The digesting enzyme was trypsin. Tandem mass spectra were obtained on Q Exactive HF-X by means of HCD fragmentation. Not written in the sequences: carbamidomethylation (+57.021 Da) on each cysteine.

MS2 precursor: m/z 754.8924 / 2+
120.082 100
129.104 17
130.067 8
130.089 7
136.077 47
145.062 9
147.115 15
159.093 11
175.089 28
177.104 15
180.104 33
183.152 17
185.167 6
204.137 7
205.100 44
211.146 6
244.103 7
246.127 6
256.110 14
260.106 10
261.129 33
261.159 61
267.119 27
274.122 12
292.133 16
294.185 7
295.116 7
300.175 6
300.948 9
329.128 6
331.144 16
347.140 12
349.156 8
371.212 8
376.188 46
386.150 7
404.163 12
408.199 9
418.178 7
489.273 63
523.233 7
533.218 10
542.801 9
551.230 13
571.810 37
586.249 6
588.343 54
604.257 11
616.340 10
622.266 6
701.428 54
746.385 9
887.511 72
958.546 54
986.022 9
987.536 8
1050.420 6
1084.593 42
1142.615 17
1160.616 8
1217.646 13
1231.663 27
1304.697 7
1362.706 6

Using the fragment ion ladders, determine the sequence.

Precursor at m/z 754.8924 and 2+, hence neutral mass 1507.770 Da.

y-ion series, C-terminus onward, starting at 19.018 (water plus a proton):
y1 147.115: +128.097 = K
y2 204.137: +57.022 = G
y3 261.159: +57.022 = G
y4 376.188: +115.029 = D
y5 489.273: +113.085 = L/I
y6 588.343: +99.070 = V
y7 701.428: +113.085 = L/I
y8 887.511: +186.083 = W
y9 958.546: +71.035 = A
y 1160.616: +202.070 = maybe A + M, or D + S; order not shown
y 1217.646: +57.030 = G
Subtracting the last y ion from MH+: 291.13 = maybe Q + Y; order not shown

b-ion ladder, read starting at the N-terminus, from a single proton (1.007):
b2 205.100: +204.093 = maybe F + G; order not shown
b3 292.133: +87.033 = S
b4 349.156: +57.023 = G
b 551.230: +202.074 = maybe A + M, or D + S; order not shown
b 622.266: +71.036 = A

That gives (204.093 Da)SG(202.074 Da)AWLVLDGGK; these steps do not settle the rest. Leu and Ile weigh the same, so both are written L.

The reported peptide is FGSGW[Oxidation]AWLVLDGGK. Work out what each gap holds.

204.093 = FG (calculated 204.090)
202.074 = W[Oxidation] (calculated 202.074)
Whole peptide: calculated 1507.746 Da, measured 1507.770.

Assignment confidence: good, 90%
Fragment ions: 120.08 -> imm(F), 129.10 -> y1-H2O, 130.09 -> y1-NH3, 145.06 -> internal GS, 147.12 -> y1, 159.09 -> imm(W), 177.10 -> a2, 204.14 -> y2, 205.10 -> b2, 260.11 -> internal GW[Oxidation], 261.16 -> y3, 274.12 -> b3-H2O, 292.13 -> b3, 300.18 -> internal WL, 329.13 -> internal SGW[Oxidation]-H2O, 331.14 -> b4-H2O, 347.14 -> internal SGW[Oxidation], 349.16 -> b4, 371.21 -> internal AWL, 376.19 -> y4, 404.16 -> internal GSGW[Oxidation], 418.18 -> internal SGW[Oxidation]A, 489.27 -> y5, 523.23 -> a5, 533.22 -> b5-H2O, 551.23 -> b5, 571.81 -> y10-H2O++, 588.34 -> y6, 604.26 -> b6-H2O, 622.27 -> b6, 701.43 -> y7, 887.51 -> y8, 958.55 -> y9, 1142.62 -> y10-H2O, 1160.62 -> y10, 1217.65 -> y11